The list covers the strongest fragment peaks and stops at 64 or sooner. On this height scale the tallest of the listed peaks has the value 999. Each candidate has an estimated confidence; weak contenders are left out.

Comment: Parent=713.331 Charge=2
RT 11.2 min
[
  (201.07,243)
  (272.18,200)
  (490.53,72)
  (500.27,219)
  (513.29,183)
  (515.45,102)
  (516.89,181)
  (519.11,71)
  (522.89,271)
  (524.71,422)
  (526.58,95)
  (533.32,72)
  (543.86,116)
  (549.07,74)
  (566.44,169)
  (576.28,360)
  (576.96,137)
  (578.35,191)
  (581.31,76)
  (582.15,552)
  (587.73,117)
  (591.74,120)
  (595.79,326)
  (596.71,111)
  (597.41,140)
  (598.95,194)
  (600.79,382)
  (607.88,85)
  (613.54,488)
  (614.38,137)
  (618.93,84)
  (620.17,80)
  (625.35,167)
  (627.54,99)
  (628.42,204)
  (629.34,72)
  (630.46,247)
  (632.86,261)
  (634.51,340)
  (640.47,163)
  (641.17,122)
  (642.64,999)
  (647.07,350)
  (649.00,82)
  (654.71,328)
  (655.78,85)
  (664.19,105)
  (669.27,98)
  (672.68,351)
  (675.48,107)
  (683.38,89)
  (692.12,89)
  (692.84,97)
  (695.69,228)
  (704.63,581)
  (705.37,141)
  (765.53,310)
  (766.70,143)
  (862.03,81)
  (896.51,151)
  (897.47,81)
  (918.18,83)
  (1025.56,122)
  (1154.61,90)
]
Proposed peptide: AEAEEMHKNNPR
P(correct): 99%
Modified residues: none | Chemical formula: C57H92N20O21S | Calculated monoisotopic mass: 1424.6467 Da | Share of listed intensity explained: 25% | Cleavages seen: 7 of 11 | From protein: Transmembrane protein (TGME49_311230, A0A125YPQ0) | Species: Toxoplasma gondii | Stretches of unproven order: A1-E2, N9-R12
Fragment annotation:
201.07,b2
272.18,b3 or y2
500.27,y4
513.29,y8++
613.54,y10++
628.42,y5
629.34,y5 isotope
704.63,p-H2O++
765.53,y6
766.70,y6 isotope
896.51,y7
897.47,y7 isotope
1025.56,y8
1154.61,y9

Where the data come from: The sample was obtained from Toxoplasma gondii. Proteolysis was carried out with trypsin. Tandem mass spectra were obtained on Orbitrap Eclipse. Fragment masses are of low resolution, good to about 0.5 m/z.